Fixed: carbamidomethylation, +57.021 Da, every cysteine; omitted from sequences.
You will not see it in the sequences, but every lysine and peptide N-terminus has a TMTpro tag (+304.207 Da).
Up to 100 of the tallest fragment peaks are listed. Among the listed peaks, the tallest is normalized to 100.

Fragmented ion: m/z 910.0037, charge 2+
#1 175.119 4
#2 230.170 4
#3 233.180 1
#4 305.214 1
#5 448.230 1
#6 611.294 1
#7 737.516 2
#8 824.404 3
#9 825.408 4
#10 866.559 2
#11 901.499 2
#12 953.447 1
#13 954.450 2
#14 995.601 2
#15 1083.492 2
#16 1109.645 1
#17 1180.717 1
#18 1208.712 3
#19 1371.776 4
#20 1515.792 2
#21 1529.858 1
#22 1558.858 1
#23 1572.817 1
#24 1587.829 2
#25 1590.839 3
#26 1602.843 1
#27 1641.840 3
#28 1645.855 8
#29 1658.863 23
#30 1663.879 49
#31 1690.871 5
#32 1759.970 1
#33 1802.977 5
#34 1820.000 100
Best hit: KEEGGVYWSR, 90%
Calculated monoisotopic mass: 1817.9921 Da; Mass error: +0.4 ppm; Intensity explained: 11%; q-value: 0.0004; Source protein: Titin (TTN, A0A9F5I8Y1); Observed mass: 1817.993 Da; Stretches of unproven order: W8-S9
Peak annotations: 175.119 = y1, 305.214 = tag ion, 448.230 = y3, 611.294 = y4, 737.516 = b1, 824.404 = y7, 866.559 = b2, 953.447 = y8, 995.601 = b3, 1109.645 = b5, 1180.717 = a6, 1208.712 = b6, 1371.776 = b7

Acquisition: The sample was obtained from Python bivittatus. Recorded for this sample: material: heart ventricle tissue; mixed: pooled feeding timepoints (TMT multiplex). Protease: trypsin. MS/MS acquired on Q Exactive HF-X. These are deconvoluted peaks, so an ion of higher charge, the precursor included, can appear at its 1+ m/z.